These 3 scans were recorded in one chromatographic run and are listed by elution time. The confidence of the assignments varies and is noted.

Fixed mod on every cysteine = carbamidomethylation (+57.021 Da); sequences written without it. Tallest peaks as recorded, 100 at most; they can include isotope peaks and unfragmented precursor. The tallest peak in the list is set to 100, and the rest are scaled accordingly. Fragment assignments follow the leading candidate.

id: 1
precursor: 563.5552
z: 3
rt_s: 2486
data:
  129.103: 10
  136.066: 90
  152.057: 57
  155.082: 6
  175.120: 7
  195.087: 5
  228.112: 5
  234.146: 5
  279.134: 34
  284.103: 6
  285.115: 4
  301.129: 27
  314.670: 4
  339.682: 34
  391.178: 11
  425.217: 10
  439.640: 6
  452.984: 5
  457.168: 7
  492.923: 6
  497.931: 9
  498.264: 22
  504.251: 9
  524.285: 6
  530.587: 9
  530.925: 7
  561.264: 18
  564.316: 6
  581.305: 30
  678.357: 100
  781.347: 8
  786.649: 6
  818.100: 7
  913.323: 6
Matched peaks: {"175.120": "y1", "425.217": "y3", "524.285": "y4", "581.305": "y5", "678.357": "y6", "339.682": "y6++", "301.129": "b2", "439.640": "b7-H2O++", "913.323": "b8-H3PO4", "457.168": "b8-H3PO4++", "155.082": "internal PG", "195.087": "internal HG"}
Peptide call: YHGHS(+79.97)M(+15.99)SDPGVSYR (prob. 50%); else YHGHSM(+15.99)S(+79.97)DPGVSYR (prob. 40%)

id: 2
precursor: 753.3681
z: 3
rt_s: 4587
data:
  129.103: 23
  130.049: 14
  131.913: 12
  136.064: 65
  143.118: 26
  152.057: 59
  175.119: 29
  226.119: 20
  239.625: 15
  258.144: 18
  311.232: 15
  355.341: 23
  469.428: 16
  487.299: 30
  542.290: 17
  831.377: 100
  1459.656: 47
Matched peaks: {"175.119": "y1", "487.299": "y5", "831.377": "y7", "1459.656": "y13", "258.144": "b3", "143.118": "a2", "226.119": "internal PQ", "542.290": "internal PQSTK"}
Peptide call: AVSPQSTKPMAESITY(+79.97)AAVAR (prob. 85%); else anything else (prob. 15%)
Elemental formula: C94H157N26O34PS; Bonds covered: 5 of 20; Protein: Leukocyte-associated immunoglobulin-like receptor 1 (LAIR1, Q6GTX8); Organism: Homo sapiens

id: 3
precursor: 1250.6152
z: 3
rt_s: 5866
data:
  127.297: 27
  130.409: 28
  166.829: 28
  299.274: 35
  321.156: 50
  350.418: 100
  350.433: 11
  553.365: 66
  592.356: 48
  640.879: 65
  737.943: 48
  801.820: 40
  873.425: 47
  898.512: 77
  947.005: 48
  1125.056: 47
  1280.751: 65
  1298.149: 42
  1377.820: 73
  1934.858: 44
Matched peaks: {"553.365": "y5", "592.356": "y11++", "1280.751": "y12", "640.879": "y12++", "1377.820": "y13", "737.943": "y14++", "947.005": "y18++"}
Peptide call: KPSKYPLCSADAAVSTT(+79.97)PPGS(+79.97)PPPPPPLPEPPVLK (prob. 15%); else KPSKYPLCSADAAVS(+79.97)TTPPGS(+79.97)PPPPPPLPEPPVLK (prob. 10%); else KPSKY(+79.97)PLCSADAAVSTTPPGS(+79.97)PPPPPPLPEPPVLK (prob. 5%); else KPSKYPLCS(+79.97)ADAAVSTTPPGS(+79.97)PPPPPPLPEPPVLK (prob. 5%); else anything else (prob. 65%)

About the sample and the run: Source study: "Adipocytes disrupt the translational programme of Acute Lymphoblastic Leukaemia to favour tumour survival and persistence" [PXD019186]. Source organism: Homo sapiens. Sample details: strain: Nalm-6; material: leukaemia cells isolated from co-culture; health: acute lymphoblastic leukaemia; medium: RPMI 1640 with 10% FBS; extract: phosphopeptides (TiO2 enrichment). The digesting enzyme was trypsin. Instrument used: Q Exactive.